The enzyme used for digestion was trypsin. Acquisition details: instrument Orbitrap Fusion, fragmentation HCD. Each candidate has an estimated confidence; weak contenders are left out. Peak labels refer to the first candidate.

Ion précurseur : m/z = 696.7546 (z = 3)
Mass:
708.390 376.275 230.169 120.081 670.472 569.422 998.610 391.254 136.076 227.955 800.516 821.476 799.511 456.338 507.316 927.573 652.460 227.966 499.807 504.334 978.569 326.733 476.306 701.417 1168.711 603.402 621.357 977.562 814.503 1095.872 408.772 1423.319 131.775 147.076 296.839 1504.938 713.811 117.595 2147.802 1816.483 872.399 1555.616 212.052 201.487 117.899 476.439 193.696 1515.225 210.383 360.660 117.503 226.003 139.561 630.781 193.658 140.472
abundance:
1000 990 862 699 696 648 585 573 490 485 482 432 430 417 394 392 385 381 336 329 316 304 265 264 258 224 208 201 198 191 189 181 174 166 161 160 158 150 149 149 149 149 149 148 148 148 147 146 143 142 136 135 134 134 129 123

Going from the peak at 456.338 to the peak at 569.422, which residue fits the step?
It works out to 113.084, which fits leucine or isoleucine (L/I) (residue mass 113.084).

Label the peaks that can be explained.
708.39 y4, 376.28 y1, 230.17 cleaved tag, 670.47 b4, 569.42 b3, 998.61 b7, 821.48 y5, 799.51 b5, 456.34 b2, 507.32 y2, 927.57 b6, 652.46 b4-H2O, 1168.71 b9, 621.36 y3, 977.56 y7

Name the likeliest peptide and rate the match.
[+229.1629]-LLLTEQALGVLSNMK[+229.1629] 0.99

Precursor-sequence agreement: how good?
Calculated m/z 696.7549 implies an error of -0.5 ppm.

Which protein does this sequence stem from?
Nuclear pore complex protein Nup205 (Nup205, Q8IQV9), residues 1683 to 1697 (not unique: other genes encoding it, 1).

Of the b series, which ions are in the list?
b2, b3, b4, b5, b6, b7 and b9.

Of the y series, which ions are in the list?
y1, y2, y3, y4, y5 and y7.